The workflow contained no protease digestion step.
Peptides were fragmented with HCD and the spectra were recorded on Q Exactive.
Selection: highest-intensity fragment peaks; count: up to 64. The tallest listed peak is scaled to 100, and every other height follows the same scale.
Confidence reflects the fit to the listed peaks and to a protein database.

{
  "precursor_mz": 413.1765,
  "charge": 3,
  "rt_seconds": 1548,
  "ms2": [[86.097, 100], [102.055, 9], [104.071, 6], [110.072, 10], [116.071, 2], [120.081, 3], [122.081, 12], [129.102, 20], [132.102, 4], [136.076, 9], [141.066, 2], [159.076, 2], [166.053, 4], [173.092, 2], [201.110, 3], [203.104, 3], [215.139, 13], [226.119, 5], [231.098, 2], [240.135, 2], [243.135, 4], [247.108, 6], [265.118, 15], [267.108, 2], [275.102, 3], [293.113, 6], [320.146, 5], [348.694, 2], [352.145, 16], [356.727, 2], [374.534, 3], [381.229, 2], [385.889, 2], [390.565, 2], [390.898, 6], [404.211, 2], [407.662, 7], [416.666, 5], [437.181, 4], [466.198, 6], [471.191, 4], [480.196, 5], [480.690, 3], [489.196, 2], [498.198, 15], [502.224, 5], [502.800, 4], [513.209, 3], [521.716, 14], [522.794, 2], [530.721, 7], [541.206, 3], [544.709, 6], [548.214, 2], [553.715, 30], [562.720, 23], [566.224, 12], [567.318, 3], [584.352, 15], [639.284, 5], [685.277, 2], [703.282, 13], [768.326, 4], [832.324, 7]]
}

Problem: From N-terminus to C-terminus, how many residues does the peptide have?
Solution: It has 9 residues.

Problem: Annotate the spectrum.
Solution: immonium L/I at 86.097 | immonium E at 102.055 | immonium H at 110.072 | immonium Y at 136.076 | y1 at 166.053 | a2 at 215.139 | b2 at 243.135 | internal-EY-CO at 265.118 | internal-EH at 267.108 | y4-NH3++ at 275.102 | internal-EY at 293.113 | y5-CH4SO++ at 320.146 | y5++ at 352.145 | y6-H2O++ at 407.662 | y6++ at 416.666 | y3 at 437.181 | y7-CH4SO++ at 466.198 | y7-H2O++ at 489.196 | y7++ at 498.198 | y4-CH4SO at 502.224 | y8-CH4SO++ at 530.721 | y4-H2O at 548.214 | y8-H2O++ at 553.715 | y8++ at 562.720 | y4 at 566.224 | y5-CH4SO at 639.284 | y5-H2O at 685.277 | y5 at 703.282 | y6-CH4SO at 768.326 | y6 at 832.324

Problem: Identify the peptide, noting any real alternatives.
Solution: IEYEHERDM(ox) (99%)

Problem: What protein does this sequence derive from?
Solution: U1 small nuclear ribonucleoprotein 70 kDa (SNRNP70, P08621), residues 149 to 157.

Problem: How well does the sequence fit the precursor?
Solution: m/z (calc) = 413.1766; error = -0.3 ppm.

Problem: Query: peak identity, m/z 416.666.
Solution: You are looking at y6++ at m/z 416.666, which corresponds to the last 6 residues (EHERDM), charge 2+.